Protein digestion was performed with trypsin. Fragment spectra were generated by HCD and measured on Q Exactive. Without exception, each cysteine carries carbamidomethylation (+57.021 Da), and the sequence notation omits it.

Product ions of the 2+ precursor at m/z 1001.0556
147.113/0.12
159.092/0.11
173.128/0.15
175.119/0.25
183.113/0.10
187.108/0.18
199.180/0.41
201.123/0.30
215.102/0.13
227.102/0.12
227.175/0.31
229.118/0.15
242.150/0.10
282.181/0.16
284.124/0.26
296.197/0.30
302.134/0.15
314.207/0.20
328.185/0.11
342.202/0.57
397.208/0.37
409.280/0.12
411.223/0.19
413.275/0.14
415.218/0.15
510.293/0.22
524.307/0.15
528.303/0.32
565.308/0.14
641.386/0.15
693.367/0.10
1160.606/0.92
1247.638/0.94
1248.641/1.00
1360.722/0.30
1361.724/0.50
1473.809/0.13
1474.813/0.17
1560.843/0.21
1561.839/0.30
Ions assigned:
m/z 175.119: y1+
m/z 565.308: y4+
m/z 693.367: y5+
m/z 1160.606: y9+
m/z 1247.638: y10+
m/z 1360.722: y11+
m/z 1473.809: y12+
m/z 1560.843: y13+
m/z 227.175: b2+
m/z 342.202: b3+
m/z 528.303: b5+
m/z 641.386: b6+
m/z 510.293: b5-H2O+
m/z 199.180: a2+
m/z 314.207: a3+
m/z 173.128: internal SL-CO
m/z 183.113: internal SL-H2O
m/z 187.108: internal VS
m/z 201.123: internal SL
m/z 215.102: internal DV
m/z 227.102: internal PE
m/z 229.118: internal ID
m/z 242.150: internal QL
m/z 284.124: internal DVS-H2O
m/z 302.134: internal DVS
m/z 328.185: internal IDV
m/z 413.275: internal VSLL
m/z 415.218: internal IDVS
m/z 1248.641: y10+ isotope
m/z 1361.724: y11+ isotope
m/z 1474.813: y12+ isotope
m/z 1561.839: y13+ isotope
Matches:
1. LIDVSLLSPEQLQYLNR (confident)
Chemical formula: C90H149N23O28; Calculated mass: 2000.0942 Da; Share of listed intensity explained: 86%; Cleavages seen: 10 of 16; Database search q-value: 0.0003; Measured neutral mass: 2000.097 Da; Order not fixed by the main ion series: P9-L12, Y14-N16